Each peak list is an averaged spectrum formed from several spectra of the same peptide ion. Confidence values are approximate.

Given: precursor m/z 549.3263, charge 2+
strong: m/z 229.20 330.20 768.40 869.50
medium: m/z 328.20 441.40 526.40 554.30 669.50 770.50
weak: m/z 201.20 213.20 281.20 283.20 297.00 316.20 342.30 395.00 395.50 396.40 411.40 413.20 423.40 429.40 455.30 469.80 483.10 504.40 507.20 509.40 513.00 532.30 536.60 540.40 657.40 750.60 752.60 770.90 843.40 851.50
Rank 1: DLVLLDVTPL
How sure: 99%
Runners-up: n/a
Mods: none; Bond coverage: 5 of 9
Assignments: [(229.20, "y2 or b2"), (768.40, "b7"), (869.50, "y8 or b8"), (330.20, "y3"), (554.30, "b5"), (441.40, "b4"), (526.40, "y5-H2O or a5"), (770.50, "y7"), (328.20, "b3"), (669.50, "b6"), (657.40, "y6"), (429.40, "y4"), (540.40, "precursor-H2O^2"), (201.20, "a2"), (423.40, "b4-H2O"), (750.60, "b7-H2O"), (413.20, "a4"), (752.60, "y7-H2O"), (411.40, "y4-H2O")]

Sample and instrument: Species: Schizosaccharomyces pombe. Fragmentation technique: CID. Fragment m/z values are accurate only to about 0.5.